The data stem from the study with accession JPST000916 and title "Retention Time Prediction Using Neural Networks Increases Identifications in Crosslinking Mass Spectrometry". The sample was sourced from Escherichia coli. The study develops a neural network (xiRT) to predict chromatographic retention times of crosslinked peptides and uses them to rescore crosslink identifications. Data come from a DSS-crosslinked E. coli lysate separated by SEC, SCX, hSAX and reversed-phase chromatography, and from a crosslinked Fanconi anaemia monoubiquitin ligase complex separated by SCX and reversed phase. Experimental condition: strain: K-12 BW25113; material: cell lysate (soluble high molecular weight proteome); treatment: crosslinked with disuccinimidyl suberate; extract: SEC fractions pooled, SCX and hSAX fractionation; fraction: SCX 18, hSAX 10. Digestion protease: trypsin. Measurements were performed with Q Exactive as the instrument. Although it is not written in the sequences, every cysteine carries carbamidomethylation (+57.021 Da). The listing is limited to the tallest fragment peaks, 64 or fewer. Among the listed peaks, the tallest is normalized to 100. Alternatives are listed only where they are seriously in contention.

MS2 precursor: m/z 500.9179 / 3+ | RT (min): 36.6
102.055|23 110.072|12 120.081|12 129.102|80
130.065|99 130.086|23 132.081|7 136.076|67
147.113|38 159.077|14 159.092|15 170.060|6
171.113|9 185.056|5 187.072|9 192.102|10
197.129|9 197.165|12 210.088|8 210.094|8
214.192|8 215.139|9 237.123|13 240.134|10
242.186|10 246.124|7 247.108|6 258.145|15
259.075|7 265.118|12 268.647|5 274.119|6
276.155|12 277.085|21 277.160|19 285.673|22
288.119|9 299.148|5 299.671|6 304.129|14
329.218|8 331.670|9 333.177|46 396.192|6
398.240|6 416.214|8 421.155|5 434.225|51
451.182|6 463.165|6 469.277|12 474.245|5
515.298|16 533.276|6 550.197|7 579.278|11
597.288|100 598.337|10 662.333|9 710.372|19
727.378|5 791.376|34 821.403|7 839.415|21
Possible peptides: {"KISWM[Oxidation]EIYTGEK": "confident, 99%"}
Formula: C68H105N15O21S
Monoisotopic mass: 1499.7330 Da
Share of listed intensity explained: 72%
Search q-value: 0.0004
Protein's organism: Escherichia coli
Residues the ladder does not order: K1-I2
Fragment matches:
imm. E: 102.055
y1-H2O: 129.102
y1-NH3: 130.086
imm. Y: 136.076
y1: 147.113
internal TG: 159.077
imm. W: 159.092
internal GE: 187.072
a2: 214.192
internal YT-CO: 237.123
b2: 242.186
internal SW-CO: 246.124
internal YT-H2O: 247.108
y2-H2O: 258.145
internal M[Oxidation]E-H2O: 259.075
internal YT: 265.118
internal SW: 274.119
y2: 276.155
internal M[Oxidation]E: 277.085
internal TGE: 288.119
y5++: 299.148
b3: 329.218
b5++: 331.670
y3: 333.177
b6++: 396.192
y4-H2O: 416.214
internal SWM[Oxidation]: 421.155
y4: 434.225
internal YTGE: 451.182
internal WM[Oxidation]E: 463.165
b4: 515.298
internal SWM[Oxidation]E: 550.197
y5-H2O: 579.278
y5: 597.288
b5-CH4SO: 598.337
b5: 662.333
y6: 710.372
b6-CH4SO: 727.378
b6: 791.376
y7-H2O: 821.403
y7: 839.415